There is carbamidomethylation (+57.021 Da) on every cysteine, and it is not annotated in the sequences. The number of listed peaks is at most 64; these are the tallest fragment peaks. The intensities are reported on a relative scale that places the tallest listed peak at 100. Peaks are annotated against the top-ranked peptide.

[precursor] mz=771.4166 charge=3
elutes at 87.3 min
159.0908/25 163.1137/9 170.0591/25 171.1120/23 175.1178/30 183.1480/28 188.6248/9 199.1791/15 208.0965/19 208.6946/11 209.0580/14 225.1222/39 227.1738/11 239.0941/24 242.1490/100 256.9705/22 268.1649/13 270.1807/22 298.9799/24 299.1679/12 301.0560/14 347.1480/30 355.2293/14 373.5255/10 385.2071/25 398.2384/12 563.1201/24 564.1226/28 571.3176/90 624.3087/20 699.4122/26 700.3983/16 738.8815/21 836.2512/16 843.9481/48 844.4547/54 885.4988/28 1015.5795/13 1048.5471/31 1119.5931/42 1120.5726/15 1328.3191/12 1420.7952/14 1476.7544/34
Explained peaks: 175.1178 = y1 +R, 571.3176 = y5, 699.4122 = y6 +K, 885.4988 = y7 +W, 1048.5471 = y8 +Y, 1119.5931 = y9 +A, 1476.7544 = y14, 738.8815 = y14(2+), 843.9481 = y16(2+) +PL, 242.1490 = b2 +LQ, 355.2293 = b3 +L, 225.1222 = b2-NH3, 171.1120 = LG internal, 268.1649 = PLG internal, 270.1807 = LGV internal, 299.1679 = QLG internal, 385.2071 = LGVD internal, 398.2384 = QLGV internal, 159.0908 = immonium W, 844.4547 = y16(2+) iso1
Top candidate: LQLGVDPLGGSGVAYWKPIADR
Est. probability: 90%
Chemical formula: C106H166N28O30
Precursor error: -1.9 ppm
Matched intensity: 62%
Backbone bonds with an ion: 10 of 21
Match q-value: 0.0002
Protein match: Phosphoglucomutase (pgm, A0A0K2GD12)
Location: 229-250
Neutral mass: 2311.228 Da

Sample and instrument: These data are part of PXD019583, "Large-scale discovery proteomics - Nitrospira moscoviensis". The specimen is from Nitrospira moscoviensis. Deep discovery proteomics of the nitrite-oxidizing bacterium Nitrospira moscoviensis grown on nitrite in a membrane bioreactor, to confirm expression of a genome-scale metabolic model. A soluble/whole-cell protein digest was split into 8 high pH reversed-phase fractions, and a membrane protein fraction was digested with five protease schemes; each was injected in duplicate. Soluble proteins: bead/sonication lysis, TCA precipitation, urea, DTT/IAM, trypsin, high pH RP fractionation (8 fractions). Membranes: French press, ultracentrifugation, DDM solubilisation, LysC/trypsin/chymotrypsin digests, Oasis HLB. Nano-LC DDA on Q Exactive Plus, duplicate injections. Sample conditions: run type: fraction series; strain: M-1; genome: NZ_CP011801.1; material: cells; medium: NOB mineral salts medium with nitrite; setting: membrane bioreactor, steady state; extract: soluble protein fraction, high pH reversed-phase fractionated; fraction: high pH fraction 7. Enzyme: trypsin.